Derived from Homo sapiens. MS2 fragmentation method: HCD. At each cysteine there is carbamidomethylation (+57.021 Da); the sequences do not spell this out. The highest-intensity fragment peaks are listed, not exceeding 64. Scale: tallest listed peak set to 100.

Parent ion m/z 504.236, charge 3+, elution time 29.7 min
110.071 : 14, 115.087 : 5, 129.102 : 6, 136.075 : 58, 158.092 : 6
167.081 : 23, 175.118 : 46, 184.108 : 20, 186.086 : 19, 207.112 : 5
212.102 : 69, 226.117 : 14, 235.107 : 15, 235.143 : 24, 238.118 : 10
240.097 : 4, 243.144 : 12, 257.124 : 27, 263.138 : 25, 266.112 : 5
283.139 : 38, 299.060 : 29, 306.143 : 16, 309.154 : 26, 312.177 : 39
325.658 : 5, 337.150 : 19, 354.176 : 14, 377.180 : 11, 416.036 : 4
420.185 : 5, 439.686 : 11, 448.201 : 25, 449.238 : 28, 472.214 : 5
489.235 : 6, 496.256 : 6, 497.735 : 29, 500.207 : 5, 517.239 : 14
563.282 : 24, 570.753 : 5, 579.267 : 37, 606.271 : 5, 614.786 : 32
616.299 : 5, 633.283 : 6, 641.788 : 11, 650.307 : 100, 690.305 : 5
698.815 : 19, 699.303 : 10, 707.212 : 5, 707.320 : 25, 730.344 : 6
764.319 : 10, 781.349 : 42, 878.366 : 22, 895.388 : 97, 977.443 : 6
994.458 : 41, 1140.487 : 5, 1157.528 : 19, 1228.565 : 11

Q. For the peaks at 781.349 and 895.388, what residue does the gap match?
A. Difference 114.039, in line with asparagine (N) (residue mass 114.043).

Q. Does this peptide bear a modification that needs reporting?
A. None.

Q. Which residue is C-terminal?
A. R, that is, arginine.

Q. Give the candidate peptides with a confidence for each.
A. PNAAYVNMSNHHR
Match confidence: 99%

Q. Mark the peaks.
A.
110.071 → immonium H
136.075 → immonium Y
158.092 → y1-NH3+
175.118 → y1+
184.108 → a2+
186.086 → int. NA
207.112 → int. AY-CO
212.102 → b2+
235.107 → int. AY
235.143 → int. YV-CO
257.124 → int. NAA
263.138 → int. YV
266.112 → b3-NH3+
283.139 → b3+
306.143 → int. AAY
312.177 → y2+
325.658 → y5++
337.150 → b4-NH3+
354.176 → b4+
377.180 → int. YVN
420.185 → int. NAAY
439.686 → y7-NH3++
448.201 → y7++
449.238 → y3+
497.735 → y8++
500.207 → b5-NH3+
517.239 → b5+
563.282 → y4+
570.753 → y9-NH3++
579.267 → y9++
606.271 → y10-NH3++
614.786 → y10++
616.299 → b6+
633.283 → y5-NH3+
641.788 → y11-NH3++
650.307 → y5+
698.815 → y12-NH3++
707.320 → y12++
730.344 → b7+
764.319 → y6-NH3+
781.349 → y6+
878.366 → y7-NH3+
895.388 → y7+
977.443 → y8-NH3+
994.458 → y8+
1140.487 → y9-NH3+
1157.528 → y9+
1228.565 → y10+

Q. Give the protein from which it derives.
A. Corticosteroid-binding globulin (SERPINA6, P08185), residues 25 to 37.

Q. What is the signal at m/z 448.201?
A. Peak m/z 448.201 -> y7++: the last 7 residues (NMSNHHR), charge 2+.

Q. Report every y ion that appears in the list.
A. y1, y2, y3, y4, y5, y6, y7, y8, y9, y10 and y12.

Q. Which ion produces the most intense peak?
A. m/z 650.307 is assigned as y5+, that is, the last 5 residues (SNHHR), charge 1+.